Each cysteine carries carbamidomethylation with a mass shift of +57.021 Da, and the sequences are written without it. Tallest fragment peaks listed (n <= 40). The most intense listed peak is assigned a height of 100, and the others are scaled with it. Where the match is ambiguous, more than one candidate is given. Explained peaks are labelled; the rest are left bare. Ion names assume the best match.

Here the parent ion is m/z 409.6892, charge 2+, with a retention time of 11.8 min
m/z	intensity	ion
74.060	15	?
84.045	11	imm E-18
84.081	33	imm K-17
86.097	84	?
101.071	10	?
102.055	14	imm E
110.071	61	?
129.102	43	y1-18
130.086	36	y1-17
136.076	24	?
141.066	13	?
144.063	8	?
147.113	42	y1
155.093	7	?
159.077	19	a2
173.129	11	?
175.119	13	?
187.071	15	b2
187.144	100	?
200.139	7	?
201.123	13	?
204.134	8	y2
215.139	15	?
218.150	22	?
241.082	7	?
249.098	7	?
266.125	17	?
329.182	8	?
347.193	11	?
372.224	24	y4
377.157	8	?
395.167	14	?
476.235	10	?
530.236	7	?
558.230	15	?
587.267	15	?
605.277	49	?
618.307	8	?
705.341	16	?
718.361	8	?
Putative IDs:
- GEEMPAGK 98%
Formula: C33H55N9O13S; Theoretical neutral mass: 817.3640 Da; Error: -0.2 ppm; Bonds covered: 4 of 7; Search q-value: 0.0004; Source protein: RNA exonuclease 4 (REXO4, Q9GZR2); Residues: 116-123; Species: Homo sapiens; Neutral mass: 817.364 Da

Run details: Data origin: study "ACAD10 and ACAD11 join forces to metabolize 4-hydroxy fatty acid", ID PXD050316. Sample source (organism): Homo sapiens. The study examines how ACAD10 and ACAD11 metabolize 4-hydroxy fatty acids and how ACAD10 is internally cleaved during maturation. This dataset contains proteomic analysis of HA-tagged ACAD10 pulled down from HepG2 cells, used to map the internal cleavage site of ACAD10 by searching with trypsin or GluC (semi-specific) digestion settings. Conditions of this sample: material: cell lysate affinity pull-down; extract: anti-HA pull-down. The proteins had been digested by trypsin. Spectra from Orbitrap Fusion Lumos, fragmentation method HCD.